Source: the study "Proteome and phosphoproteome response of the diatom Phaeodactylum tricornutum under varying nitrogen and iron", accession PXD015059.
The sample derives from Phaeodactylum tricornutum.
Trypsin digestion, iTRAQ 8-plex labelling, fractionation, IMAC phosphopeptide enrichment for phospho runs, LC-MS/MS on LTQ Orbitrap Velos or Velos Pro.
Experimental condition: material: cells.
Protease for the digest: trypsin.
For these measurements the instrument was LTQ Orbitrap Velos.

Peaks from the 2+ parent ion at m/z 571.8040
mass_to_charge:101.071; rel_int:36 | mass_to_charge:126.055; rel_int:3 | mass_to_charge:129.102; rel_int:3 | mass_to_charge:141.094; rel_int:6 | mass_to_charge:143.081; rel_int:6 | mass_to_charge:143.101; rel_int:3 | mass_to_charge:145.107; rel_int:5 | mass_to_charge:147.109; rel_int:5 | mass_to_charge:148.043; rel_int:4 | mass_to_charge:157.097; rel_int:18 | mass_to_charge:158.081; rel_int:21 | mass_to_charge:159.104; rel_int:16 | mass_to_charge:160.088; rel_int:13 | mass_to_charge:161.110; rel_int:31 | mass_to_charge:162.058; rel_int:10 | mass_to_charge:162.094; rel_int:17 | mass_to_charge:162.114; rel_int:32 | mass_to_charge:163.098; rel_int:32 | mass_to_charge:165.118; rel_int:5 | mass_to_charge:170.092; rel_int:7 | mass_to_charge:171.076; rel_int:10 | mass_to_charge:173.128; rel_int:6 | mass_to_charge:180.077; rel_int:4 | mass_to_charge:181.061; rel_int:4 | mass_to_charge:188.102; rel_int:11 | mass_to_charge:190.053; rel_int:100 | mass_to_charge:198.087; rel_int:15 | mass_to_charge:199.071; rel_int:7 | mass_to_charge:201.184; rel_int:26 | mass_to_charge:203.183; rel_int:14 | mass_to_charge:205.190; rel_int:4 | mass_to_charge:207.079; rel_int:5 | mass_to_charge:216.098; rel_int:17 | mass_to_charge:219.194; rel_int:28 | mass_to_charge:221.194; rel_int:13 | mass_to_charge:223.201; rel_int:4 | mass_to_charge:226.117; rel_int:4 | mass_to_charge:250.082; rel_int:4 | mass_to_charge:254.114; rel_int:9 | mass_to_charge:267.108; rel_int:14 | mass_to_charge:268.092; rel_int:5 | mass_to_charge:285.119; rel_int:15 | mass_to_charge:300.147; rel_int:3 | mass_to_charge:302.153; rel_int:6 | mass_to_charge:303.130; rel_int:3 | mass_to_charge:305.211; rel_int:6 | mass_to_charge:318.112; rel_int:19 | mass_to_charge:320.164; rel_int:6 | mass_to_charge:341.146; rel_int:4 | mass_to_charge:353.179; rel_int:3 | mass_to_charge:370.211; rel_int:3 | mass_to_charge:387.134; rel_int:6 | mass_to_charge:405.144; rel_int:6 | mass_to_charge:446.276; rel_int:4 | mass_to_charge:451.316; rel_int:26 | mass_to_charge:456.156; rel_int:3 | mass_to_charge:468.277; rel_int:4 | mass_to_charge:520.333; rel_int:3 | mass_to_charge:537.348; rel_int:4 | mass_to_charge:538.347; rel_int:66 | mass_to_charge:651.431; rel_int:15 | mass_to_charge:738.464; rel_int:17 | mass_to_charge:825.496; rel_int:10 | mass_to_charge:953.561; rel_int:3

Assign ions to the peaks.
451.316: y1
538.347: y2
651.431: y3
738.464: y4
825.496: y5
953.561: y6
190.053: b1
318.112: b2
405.144: b3
520.333: y2-H2O
468.277: y6-H2O++
254.114: b2-CH4SO
341.146: b3-CH4SO
387.134: b3-H2O
162.058: a1
285.119: QSS-H2O internal
303.130: QSS internal
101.071: Imm-Q
305.211: intact tag

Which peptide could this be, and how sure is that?
(+42.01)-M(+15.99)QSSISK(+304.21) (prob. 0.99)

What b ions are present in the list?
b1, b2 and b3.

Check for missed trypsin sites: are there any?
Count: 0.

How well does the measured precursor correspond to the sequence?
-1.9 ppm, based on a calculated m/z of 571.8051.

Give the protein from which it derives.
Casein kinase I (PHATRDRAFT_21821, B7G4G4), residues 1 to 7.